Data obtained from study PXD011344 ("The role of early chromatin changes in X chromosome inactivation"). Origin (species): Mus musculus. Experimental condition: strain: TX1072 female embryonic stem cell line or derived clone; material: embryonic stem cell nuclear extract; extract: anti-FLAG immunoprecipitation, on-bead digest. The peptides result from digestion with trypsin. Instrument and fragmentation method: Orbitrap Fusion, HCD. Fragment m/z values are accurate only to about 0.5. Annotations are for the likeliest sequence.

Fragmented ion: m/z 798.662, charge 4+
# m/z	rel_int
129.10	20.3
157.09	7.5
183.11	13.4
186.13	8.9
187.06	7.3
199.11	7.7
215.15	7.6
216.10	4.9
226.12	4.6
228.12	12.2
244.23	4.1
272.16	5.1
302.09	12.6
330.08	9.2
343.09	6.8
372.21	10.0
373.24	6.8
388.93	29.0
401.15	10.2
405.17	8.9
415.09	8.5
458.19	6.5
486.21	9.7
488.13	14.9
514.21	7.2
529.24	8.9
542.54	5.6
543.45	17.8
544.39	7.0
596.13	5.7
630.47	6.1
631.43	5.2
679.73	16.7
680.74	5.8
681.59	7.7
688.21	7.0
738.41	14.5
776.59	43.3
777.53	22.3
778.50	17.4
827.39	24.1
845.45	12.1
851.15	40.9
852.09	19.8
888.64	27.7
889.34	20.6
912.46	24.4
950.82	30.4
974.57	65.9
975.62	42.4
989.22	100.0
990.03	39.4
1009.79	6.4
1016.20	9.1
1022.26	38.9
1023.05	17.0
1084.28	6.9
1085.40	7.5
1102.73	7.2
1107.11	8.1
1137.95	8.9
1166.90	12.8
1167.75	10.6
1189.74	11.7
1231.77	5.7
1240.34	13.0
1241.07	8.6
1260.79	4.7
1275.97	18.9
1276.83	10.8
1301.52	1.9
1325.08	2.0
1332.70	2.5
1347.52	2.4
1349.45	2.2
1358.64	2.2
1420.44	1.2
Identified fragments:
y(3)	372.21
y(6)	679.73
y(7)	776.59
y(7)^2	388.93
y(9)	974.57
y(9)^2	488.13
y(10)	1102.73
y(11)	1189.74
y(12)	1260.79
y(13)^2	688.21
y(19)^2	1009.79
y(22)^2	1166.90
y(23)^2	1240.34
y(23)^3	827.39
y(24)^2	1275.97
y(24)^3	851.15
y(25)^3	888.64
y(26)^3	912.46
y(27)^3	950.82
y(28)^3	989.22
y(29)^3	1022.26
b(2)	129.10
b(3)	228.12
b(4)	343.09
b(5)	458.19
b(6)	529.24
b(30)^3 or y(29)-H2O^3	1016.20
y(6) M+1	680.74
y(7) M+1	777.53
y(9) M+1	975.62
Best candidate: GAVDDAIAFGEKTDQEGLNASQPTPPPLPKK, secure, 98%
Modifications: none
Molecular formula: C140H223N37O48
Theoretical neutral mass: 3190.6146 Da
Matched intensity: 62%
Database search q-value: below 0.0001
Protein: Inactive tyrosine-protein kinase PEAK1 (Peak1, Q69Z38)
Protein positions: 1118-1148
Neutral mass: 3190.619 Da